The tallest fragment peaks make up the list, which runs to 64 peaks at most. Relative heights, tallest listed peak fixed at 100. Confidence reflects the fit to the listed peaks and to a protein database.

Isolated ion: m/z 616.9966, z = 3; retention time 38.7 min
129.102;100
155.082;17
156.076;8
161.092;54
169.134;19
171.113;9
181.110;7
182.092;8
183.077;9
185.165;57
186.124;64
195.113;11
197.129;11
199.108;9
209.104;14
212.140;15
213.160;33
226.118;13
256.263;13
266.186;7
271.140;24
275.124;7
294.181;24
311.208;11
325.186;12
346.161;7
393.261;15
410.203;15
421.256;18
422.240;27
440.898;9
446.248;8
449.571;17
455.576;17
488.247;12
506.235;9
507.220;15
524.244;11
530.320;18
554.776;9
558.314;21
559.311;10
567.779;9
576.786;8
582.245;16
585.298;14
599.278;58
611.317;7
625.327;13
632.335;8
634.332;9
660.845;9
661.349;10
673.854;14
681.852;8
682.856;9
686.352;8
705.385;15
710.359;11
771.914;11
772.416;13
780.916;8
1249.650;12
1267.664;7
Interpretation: VLAHHFGKEFTPPVQAA - very strong, 99%
Chemical formula: C87H129N23O22; Calculated mass: 1847.9683 Da; Share of listed intensity explained: 41%; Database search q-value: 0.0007; From protein: Hemoglobin subunit beta (HBB, P68871); Position in protein: 114-130; Taxon: Homo sapiens; Neutral mass: 1847.968 Da; Residues the ladder does not order: V1-L2, A3-H4, G7-T11, P13-V14
What each peak is: a2 = 185.165, y2 = 161.092, b2 = 213.160, int PPVQ = 422.240, int PPV = 294.181, y3-H2O = 271.140, b5 = 558.314, a5 = 530.320, b4 = 421.256, a4 = 393.261, b6 = 705.385, b12-H2O²⁺ = 673.854, b11-H2O²⁺ = 625.327, b14-H2O²⁺ isotope = 772.416, int PVQ = 325.186, b11-H2O = 1249.650, b14-H2O²⁺ = 771.914, b11²⁺ = 634.332, b12²⁺ = 682.856, b14²⁺ = 780.916, b11 = 1267.664, p-NH3³⁺ = 611.317, b3-H2O = 266.186, int AHH = 346.161

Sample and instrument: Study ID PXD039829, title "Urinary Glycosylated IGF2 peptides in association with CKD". Material from Homo sapiens was analysed. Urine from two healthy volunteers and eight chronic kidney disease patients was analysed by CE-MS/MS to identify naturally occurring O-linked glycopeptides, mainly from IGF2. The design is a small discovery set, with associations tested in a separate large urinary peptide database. The analysis was done without digesting the sample with a protease.